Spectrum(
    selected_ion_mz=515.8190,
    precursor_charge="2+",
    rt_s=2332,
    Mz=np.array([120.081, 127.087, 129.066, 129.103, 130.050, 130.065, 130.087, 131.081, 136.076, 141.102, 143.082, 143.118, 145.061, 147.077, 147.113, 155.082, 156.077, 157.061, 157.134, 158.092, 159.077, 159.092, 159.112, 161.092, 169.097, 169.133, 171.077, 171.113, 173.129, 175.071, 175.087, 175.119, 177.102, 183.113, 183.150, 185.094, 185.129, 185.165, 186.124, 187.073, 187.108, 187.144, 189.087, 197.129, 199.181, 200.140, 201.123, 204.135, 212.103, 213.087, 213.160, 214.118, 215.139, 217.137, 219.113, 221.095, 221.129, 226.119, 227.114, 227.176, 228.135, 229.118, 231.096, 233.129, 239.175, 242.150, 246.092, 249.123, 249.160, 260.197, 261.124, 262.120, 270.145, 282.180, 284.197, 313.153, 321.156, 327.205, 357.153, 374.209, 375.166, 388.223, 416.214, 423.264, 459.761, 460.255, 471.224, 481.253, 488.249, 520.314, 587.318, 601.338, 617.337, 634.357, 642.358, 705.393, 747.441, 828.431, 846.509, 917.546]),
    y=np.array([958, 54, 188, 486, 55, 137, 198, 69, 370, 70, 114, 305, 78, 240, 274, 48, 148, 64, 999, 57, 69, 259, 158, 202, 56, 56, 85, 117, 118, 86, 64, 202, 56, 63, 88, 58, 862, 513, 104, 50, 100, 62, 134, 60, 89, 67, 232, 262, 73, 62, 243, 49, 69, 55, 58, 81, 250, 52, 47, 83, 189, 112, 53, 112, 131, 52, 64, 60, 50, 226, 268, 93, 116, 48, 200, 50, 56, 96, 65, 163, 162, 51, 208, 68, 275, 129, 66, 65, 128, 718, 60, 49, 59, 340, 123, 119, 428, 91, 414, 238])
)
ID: LAVLNPYIK (near certain)
Precursor mass error: +1.1 ppm
Explained intensity: 39%
Source protein: ATP synthase peripheral stalk subunit OSCP, mitochondrial (Atp5po, Q9DB20)
Residues: 76-84
Measured neutral mass: 1029.623 Da
Order taken from the database: none
Assigned peaks:
- 157.13: a2
- 185.13: b2
- 520.31: y4
- 129.10: y1-H2O
- 747.44: y6
- 846.51: y7
- 136.08: immonium Y
- 634.36: y5
- 147.11: y1
- 917.55: y8
- 260.20: y2
- 284.20: b3
- 130.09: y1-NH3
- 374.21: int PYI
- 375.17: int NPY
- 488.25: int LNPY
- 327.21: int VLN
- 423.26: y3

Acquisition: Taxonomy: Mus musculus. Experimental condition: material: kidney mitochondrial membranes; genotype: Ndufs4 knockout (-/-); health: Leigh syndrome model; time: age 4-5 weeks. For digestion, trypsin was used. Setup: Q Exactive HF, HCD.